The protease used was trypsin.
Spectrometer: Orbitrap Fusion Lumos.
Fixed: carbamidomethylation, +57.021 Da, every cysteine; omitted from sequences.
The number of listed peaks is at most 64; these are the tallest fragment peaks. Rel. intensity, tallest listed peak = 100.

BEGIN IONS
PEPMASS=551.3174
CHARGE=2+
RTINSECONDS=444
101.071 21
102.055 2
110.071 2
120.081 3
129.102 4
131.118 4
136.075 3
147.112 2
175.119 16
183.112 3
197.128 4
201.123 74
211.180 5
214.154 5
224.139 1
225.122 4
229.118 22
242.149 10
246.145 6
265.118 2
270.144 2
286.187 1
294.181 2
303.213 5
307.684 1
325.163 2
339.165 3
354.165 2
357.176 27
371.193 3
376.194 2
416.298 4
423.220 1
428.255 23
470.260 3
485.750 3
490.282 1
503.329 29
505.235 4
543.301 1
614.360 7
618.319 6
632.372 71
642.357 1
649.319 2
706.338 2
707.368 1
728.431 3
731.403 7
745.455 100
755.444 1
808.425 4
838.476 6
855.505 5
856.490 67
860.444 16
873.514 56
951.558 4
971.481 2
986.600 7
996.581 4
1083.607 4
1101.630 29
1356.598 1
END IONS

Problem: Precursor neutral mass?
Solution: From (m/z − 1.00728) × 2 we get 1100.620 Da.

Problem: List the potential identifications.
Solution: DLQIESLKR, probability 0.99

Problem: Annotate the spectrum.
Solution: 745.455 y6; 201.123 a2; 632.372 y5; 856.490 y7-NH3; 873.514 y7; 1101.630 parent; 503.329 y4; 357.176 b3; 428.255 y7-H2O^2; 229.118 b2; 101.071 imm Q; 175.119 y1; 614.360 y5-H2O; 986.600 y8; 303.213 y2; 855.505 y7-H2O; 416.298 y3; 728.431 y6-NH3; 470.260 b4; 339.165 b3-H2O; 102.055 imm E; 307.684 y5-H2O^2; 286.187 y2-NH3
Likely co-fragmented peptide: LQELLESNR, charge 2, m/z 551.30; its peaks: 242.149 b2; 371.193 b3; 376.194 y3; 505.235 y4; 618.319 y5; 731.403 y6; 860.444 y7